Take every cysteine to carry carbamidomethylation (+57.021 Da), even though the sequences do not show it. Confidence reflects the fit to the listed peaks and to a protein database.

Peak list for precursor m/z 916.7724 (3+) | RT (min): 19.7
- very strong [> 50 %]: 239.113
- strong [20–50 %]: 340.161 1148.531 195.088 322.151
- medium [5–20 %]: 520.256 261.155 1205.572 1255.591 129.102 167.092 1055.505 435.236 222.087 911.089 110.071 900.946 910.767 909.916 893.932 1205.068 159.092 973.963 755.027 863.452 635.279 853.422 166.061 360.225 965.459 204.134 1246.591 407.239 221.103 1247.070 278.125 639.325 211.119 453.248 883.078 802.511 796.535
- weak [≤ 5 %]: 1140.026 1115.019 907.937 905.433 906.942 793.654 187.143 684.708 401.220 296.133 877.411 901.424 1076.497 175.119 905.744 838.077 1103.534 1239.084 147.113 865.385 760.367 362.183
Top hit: THTIWYKPVREDEESNKDCVGGK
Match confidence: 0.99
Elemental formula: C118H182N34O40S
Mass error: -0.7 ppm
Backbone bonds with an ion: 13 of 22
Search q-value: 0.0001
Protein match: E3 ubiquitin-protein ligase TRIP12 (TRIP12, Q14669)
Neutral mass: 2747.295 Da
Residues the ladder does not order: T1-H2, P8-S15, N16-K17
Interpreted peaks:
147.113 y1
204.134 y2
261.155 y3
360.225 y4
520.256 y5
635.279 y6
877.411 y8
909.916 y16²⁺
973.963 y17²⁺
1055.505 y18²⁺
1148.531 y19²⁺
1205.068 y20²⁺
1255.591 y21²⁺
239.113 b2
340.161 b3
453.248 b4
639.325 b5
1115.019 b18²⁺
129.102 y1-H2O
965.459 y17-NH3²⁺
1140.026 y19-NH3²⁺
1246.591 y21-H2O²⁺
1247.070 y21-NH3²⁺
221.103 b2-H2O
322.151 b3-H2O
435.236 b4-H2O
211.119 a2
910.767 p-H2O³⁺
911.089 p-NH3³⁺
401.220 internal-TIW
110.071 immonium H
159.092 immonium W
1205.572 y20²⁺+i

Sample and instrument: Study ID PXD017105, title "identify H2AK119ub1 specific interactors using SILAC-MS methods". This sample is of Homo sapiens origin. Sample conditions: strain: HEK293T; material: nuclear extract pull-down; extract: mononucleosome pull-down, in-gel digest; bait: H2AK119ub1 mononucleosome and unmodified H2A mononucleosome mixed. Digestion was done with trypsin. Spectra were acquired by HCD fragmentation; the instrument was Q Exactive.